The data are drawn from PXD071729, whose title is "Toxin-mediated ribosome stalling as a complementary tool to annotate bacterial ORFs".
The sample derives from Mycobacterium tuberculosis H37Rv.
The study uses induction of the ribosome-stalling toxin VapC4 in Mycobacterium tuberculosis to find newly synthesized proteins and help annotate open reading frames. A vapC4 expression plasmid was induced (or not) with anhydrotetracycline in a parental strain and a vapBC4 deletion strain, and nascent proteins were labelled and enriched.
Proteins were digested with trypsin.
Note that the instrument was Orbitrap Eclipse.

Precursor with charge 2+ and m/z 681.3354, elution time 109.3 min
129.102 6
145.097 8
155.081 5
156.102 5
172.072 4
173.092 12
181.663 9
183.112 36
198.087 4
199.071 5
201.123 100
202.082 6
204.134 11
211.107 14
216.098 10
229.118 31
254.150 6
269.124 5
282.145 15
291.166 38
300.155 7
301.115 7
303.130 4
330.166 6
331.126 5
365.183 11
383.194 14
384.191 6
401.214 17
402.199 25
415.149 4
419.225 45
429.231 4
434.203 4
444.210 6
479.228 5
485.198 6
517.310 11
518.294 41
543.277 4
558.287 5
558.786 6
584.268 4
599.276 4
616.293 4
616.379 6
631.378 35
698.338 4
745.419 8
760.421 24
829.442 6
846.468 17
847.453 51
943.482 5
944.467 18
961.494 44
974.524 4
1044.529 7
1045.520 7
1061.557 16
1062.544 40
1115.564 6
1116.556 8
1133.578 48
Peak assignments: 172.072: b2 | 301.115: b3 | 517.310: y4 | 616.379: y5 | 745.419: y6 | 829.442: y7-NH3 | 846.468: y7 | 974.524: y8 | 1044.529: y9-NH3 | 1061.557: y9
Match: NGESQTEVTLQR
Estimated probability: 90%
Calculated monoisotopic mass: 1360.6583 Da; Error: -1.5 ppm; Matched intensity: 9%; Backbone bonds with an ion: 7 of 11; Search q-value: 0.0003; Protein's organism: Mycobacterium tuberculosis; Measured neutral mass: 1360.656 Da
Looks chimeric with: EVATNSELVQSGK/2 at m/z 681.35, with 204.134: y2 | 229.118: b2 | 291.166: y3 | 300.155: b3 | 419.225: y4 | 518.294: y5 | 631.378: y6 | 760.421: y7 | 847.453: y8 | 961.494: y9 | 1062.544: y10 | 1133.578: y11